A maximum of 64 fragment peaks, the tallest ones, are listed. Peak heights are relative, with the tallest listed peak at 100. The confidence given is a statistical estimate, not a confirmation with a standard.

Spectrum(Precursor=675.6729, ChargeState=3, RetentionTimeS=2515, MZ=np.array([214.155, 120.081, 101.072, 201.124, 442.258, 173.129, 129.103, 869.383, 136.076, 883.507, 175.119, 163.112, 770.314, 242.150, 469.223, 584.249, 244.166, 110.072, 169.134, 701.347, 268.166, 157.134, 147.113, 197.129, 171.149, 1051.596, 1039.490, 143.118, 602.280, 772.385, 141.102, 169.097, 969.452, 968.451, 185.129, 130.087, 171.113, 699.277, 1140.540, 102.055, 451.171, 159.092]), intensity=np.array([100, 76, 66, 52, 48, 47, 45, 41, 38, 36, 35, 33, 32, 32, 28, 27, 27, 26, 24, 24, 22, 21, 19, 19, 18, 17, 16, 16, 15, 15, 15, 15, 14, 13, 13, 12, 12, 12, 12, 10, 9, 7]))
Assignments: {"y1 +R": 175.119, "y3 +YM": 469.223, "y4 +D": 584.249, "y5 +D": 699.277, "y6 +A": 770.314, "y7 +V": 869.383, "y8 +V": 968.451, "y9 +A": 1039.490, "y10 +T": 1140.540, "b2 +[Carbamidomethyl]-AI": 242.150, "b6": 602.280, "b7 +V": 701.347, "b8 +A": 772.385, "a1": 101.072, "a2": 214.155, "internal VA-CO": 143.118, "internal AL-CO": 157.134, "internal VA": 171.113, "internal IS-CO": 173.129, "internal AL": 185.129, "internal IS": 201.124, "imm E": 102.055, "imm Y": 136.076, "y8 M+1": 969.452}
Peptide: [Carbamidomethyl]-AISESGVALTAVVADDYMR (possible) / AISE[Carbamidomethyl]SGVALTAVVADDYMR (unlikely)
Measured neutral mass: 2023.997 Da

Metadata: Species of origin: Equus caballus. Conditions of this sample: material: synovial fluid; extract: native (no depletion). The digestion used trypsin. Instrument: Q Exactive.